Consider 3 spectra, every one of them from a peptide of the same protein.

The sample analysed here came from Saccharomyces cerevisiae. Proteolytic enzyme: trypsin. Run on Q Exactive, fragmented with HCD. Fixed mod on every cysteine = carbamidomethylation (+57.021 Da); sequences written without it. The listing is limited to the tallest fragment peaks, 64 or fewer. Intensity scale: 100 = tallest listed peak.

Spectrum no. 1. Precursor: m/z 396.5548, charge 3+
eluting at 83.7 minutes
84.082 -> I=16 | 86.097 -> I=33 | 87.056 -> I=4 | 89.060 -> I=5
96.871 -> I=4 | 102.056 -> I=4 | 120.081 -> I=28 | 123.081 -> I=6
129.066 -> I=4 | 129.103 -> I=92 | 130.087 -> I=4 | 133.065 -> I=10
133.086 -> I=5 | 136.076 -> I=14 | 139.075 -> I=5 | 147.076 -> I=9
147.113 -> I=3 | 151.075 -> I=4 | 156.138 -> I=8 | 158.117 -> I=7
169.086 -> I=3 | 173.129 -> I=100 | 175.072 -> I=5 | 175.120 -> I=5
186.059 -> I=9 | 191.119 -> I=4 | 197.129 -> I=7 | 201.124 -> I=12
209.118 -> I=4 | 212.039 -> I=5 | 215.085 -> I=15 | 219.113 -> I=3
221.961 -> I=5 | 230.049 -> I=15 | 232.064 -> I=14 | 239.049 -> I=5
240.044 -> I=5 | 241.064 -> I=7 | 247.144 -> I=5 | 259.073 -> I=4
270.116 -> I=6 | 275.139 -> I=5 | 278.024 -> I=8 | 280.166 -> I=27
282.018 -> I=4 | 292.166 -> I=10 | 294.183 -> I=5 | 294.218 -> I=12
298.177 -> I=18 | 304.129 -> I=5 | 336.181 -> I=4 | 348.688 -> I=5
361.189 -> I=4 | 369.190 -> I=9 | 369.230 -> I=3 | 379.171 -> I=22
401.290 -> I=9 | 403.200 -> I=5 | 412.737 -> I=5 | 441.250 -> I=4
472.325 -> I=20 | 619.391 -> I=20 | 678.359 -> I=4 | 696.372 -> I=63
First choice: SLYKPSAFFK
Match confidence: high
Ions assigned:
147.113 → y1
294.183 → y2
441.250 → y3
696.372 → y6
348.688 → y6^2
412.737 → y7^2
201.124 → b2
129.103 → y1-H2O
130.087 → y1-NH3
678.359 → y6-H2O
173.129 → a2
403.200 → internal PSAF
84.082 → imm K-NH3
86.097 → imm L/I
120.081 → imm F
136.076 → imm Y

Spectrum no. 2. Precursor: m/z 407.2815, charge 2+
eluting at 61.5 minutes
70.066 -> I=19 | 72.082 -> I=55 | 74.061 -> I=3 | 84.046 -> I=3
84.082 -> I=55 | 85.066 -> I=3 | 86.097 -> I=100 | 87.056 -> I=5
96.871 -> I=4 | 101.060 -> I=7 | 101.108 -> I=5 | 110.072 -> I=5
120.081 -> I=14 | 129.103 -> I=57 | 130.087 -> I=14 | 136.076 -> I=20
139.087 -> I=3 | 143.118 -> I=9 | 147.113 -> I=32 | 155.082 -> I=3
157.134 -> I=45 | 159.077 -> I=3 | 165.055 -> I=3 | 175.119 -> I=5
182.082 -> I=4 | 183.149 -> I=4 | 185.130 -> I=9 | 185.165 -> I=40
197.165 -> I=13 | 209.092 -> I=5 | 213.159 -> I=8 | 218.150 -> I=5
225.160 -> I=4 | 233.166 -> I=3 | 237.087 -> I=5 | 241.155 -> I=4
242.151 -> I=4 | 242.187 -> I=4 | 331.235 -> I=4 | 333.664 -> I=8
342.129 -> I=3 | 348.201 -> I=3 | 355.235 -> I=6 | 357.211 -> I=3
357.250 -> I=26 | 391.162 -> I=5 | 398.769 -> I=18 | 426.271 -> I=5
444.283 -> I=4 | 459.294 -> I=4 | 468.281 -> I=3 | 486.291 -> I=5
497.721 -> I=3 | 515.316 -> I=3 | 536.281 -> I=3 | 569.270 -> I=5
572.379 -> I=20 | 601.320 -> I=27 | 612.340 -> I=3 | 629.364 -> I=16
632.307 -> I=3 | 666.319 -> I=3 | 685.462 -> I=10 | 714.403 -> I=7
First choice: KILQLAK
Match confidence: high
Ions assigned:
147.113 → y1
218.150 → y2
331.235 → y3
459.294 → y4
572.379 → y5
685.462 → y6
242.187 → b2
129.103 → y1-H2O
130.087 → y1-NH3
225.160 → b2-NH3
233.166 → b4-H2O^2
101.108 → a1
398.769 → prec-NH3^2
355.235 → internal ILQ
426.271 → internal LQLA
84.046 → imm Q-NH3
84.082 → imm K-NH3
86.097 → imm L/I
Likely also present: VIDEPIK/2 at m/z 407.24, with b2 213.159, y3 357.250, y4 486.291, y5 601.320, y6 714.403

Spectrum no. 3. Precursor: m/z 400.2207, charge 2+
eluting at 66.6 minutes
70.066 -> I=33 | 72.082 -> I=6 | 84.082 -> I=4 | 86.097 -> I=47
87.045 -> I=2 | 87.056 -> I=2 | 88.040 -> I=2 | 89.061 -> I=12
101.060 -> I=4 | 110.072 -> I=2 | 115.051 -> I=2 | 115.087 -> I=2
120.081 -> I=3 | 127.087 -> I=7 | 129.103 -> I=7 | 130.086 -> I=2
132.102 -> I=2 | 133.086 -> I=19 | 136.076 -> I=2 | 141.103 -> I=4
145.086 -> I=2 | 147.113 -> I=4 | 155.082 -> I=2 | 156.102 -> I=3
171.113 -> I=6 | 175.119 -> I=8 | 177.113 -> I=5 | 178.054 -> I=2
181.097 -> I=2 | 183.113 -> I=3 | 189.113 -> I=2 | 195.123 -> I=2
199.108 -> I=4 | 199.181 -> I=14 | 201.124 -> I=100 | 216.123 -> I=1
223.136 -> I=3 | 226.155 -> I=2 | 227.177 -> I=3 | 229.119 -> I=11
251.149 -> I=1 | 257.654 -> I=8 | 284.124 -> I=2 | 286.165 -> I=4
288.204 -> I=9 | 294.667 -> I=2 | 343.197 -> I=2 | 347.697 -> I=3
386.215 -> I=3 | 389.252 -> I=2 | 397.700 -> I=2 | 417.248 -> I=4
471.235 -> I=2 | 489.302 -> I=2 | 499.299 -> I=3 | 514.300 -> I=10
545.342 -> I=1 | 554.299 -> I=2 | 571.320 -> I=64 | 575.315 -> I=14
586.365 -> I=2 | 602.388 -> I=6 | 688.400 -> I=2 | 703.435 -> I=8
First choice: DIGPEIR
Match confidence: high
Ions assigned:
175.119 → y1
288.204 → y2
417.248 → y3
514.300 → y4
257.654 → y4^2
571.320 → y5
286.165 → y5^2
229.119 → b2
554.299 → y5-NH3
88.040 → a1
201.124 → a2
127.087 → internal GP-CO
155.082 → internal GP
171.113 → internal IG
284.124 → internal GPE
70.066 → imm P
86.097 → imm L/I

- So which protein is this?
  Essential nuclear protein 1 (ENP1, P38333).

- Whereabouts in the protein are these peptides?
  KILQLAK (61-67), SLYKPSAFFK (310-319), DIGPEIR (451-457).

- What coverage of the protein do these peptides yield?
  5% coverage, from 24 of 483 residues.